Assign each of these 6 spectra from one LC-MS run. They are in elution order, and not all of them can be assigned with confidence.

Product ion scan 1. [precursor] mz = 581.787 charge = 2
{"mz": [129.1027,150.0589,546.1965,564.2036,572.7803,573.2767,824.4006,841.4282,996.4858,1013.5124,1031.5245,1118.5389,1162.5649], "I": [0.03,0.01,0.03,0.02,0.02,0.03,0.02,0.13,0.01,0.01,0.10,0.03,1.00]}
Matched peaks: y1 +M = 150.0589, b8 = 841.4282, b10 +TA = 1013.5124, b8-NH3 = 824.4006, b10-NH3 = 996.4858, p-H2O²⁺ = 572.7803, p-NH3²⁺ = 573.2767, p = 1162.5649
Proposed sequence: GPSTRRADTAM
Probability: 60%

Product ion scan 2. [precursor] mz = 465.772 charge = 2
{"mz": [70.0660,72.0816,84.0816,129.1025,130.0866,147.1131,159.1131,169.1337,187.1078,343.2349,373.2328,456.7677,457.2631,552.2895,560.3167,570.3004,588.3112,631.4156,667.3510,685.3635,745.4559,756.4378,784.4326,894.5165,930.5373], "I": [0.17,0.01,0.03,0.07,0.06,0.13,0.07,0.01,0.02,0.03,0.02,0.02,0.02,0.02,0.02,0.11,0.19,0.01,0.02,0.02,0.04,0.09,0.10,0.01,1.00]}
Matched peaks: y1 +K = 147.1131, y3 +PV = 343.2349, b6 = 588.3112, b7 +P = 685.3635, b8 +V = 784.4326, y1-H2O = 129.1025, y1-NH3 = 130.0866, b6-H2O = 570.3004, b7-H2O = 667.3510, a6 = 560.3167, a8 = 756.4378, p-H2O²⁺ = 456.7677, p-NH3²⁺ = 457.2631, p = 930.5373, imm P = 70.0660, imm V = 72.0816, imm K-NH3 = 84.0816
Proposed sequence: RSLGSSPVK
Probability: 90%

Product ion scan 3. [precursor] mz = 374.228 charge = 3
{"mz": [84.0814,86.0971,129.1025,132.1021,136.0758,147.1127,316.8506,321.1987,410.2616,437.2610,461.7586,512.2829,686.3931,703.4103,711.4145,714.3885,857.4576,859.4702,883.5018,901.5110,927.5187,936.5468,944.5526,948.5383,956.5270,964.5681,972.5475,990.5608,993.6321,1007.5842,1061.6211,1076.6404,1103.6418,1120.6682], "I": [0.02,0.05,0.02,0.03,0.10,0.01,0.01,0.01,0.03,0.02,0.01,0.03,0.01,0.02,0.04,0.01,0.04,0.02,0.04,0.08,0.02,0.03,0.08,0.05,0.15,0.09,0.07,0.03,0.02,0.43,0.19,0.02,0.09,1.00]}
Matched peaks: y1 +L = 132.1021, y7 = 711.4145, y9 +PR = 964.5681, b3 +RPR = 410.2616, b6-NH3 = 703.4103, b8-NH3 = 901.5110, b9-NH3 = 972.5475, p = 1120.6682, imm L/I = 86.0971
Proposed sequence: RPRPGRPTAL
Probability: 90%

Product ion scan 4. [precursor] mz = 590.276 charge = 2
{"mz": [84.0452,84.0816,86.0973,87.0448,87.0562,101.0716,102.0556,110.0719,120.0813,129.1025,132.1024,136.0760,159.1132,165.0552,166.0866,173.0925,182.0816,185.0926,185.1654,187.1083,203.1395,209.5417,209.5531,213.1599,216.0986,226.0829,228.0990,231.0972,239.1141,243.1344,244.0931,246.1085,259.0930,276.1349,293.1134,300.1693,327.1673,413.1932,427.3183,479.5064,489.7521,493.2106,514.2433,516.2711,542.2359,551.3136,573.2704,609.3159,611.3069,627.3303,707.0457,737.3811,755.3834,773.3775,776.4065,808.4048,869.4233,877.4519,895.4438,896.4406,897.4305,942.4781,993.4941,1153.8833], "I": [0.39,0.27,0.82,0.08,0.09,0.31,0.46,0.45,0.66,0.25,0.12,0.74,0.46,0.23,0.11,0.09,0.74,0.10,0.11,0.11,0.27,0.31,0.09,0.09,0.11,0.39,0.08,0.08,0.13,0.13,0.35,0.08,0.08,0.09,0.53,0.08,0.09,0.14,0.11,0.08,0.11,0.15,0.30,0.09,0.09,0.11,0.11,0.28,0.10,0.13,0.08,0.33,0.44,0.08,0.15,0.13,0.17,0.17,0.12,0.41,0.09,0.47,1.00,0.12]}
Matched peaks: y1 +Y = 182.0816, b2 +FQ = 276.1349, b3 +H = 413.1932, b4 +T = 514.2433, b5 +L = 627.3303, b6 +Q = 755.3834, b7 +N = 869.4233, y2-H2O = 293.1134, b5-H2O = 609.3159, b6-H2O = 737.3811, imm E-H2O = 84.0452, imm L/I = 86.0973, imm N = 87.0562, imm Q = 101.0716, imm E = 102.0556, imm H = 110.0719, imm F = 120.0813, imm Y = 136.0760
Proposed sequence: FQHTLQNEY
Probability: 99%

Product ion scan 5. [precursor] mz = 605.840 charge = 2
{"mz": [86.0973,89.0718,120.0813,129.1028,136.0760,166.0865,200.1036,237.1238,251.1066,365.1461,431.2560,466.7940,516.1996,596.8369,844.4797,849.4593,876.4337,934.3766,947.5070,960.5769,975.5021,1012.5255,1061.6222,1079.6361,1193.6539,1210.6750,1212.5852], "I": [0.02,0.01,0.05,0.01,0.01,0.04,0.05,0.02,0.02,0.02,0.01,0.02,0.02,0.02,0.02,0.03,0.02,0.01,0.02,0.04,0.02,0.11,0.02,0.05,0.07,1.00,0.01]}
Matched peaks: y2 +TM = 251.1066, b8²⁺ = 431.2560, b9 +V = 960.5769, b10 +T = 1061.6222, b8-NH3 = 844.4797, p-H2O²⁺ = 596.8369, p = 1210.6750, imm L/I = 86.0973
Proposed sequence: RPRGPSPLVTM
Probability: 90%
Likely also present: AQYAQRASVAF, charge 2, m/z 606.31; its peaks: y1 = 166.0865, b2 = 200.1036, y2 = 237.1238, y8 = 849.4593, b8 = 876.4337, b9 = 975.5021, y9 = 1012.5255

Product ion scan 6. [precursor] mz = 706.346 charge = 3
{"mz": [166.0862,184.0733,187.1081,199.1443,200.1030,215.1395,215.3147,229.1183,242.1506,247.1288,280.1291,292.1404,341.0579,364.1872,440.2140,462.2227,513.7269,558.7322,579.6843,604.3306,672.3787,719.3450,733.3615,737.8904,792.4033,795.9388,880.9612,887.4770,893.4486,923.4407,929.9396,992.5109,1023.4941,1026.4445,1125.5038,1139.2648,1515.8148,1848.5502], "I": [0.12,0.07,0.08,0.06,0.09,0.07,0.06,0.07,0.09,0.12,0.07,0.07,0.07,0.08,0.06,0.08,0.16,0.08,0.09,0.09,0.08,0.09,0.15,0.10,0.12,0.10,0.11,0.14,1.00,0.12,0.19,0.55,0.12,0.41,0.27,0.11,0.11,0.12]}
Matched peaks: y6 = 792.4033, y7 +T = 893.4486, y8 +V = 992.5109, b3 +PGH = 292.1404, b7 = 719.3450, b9 +FG = 923.4407, b9²⁺ = 462.2227, b10 +C = 1026.4445, b10²⁺ = 513.7269, b11 +V = 1125.5038, y2-H2O = 242.1506, int. VV = 199.1443
Proposed sequence: PGHLQEGFGCVVTNRFDQL
Probability: 90%

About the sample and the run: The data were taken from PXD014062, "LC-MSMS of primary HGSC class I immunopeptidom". Biological source: Homo sapiens. Conditions of this sample: material: ovarian tumor tissue; clinical group: high-grade serous ovarian carcinoma; extract: MHC class I immunoprecipitated peptides (W6/32). The spectra come from peptides that were not subjected to protease digestion. Note that the instrument was Q Exactive HF.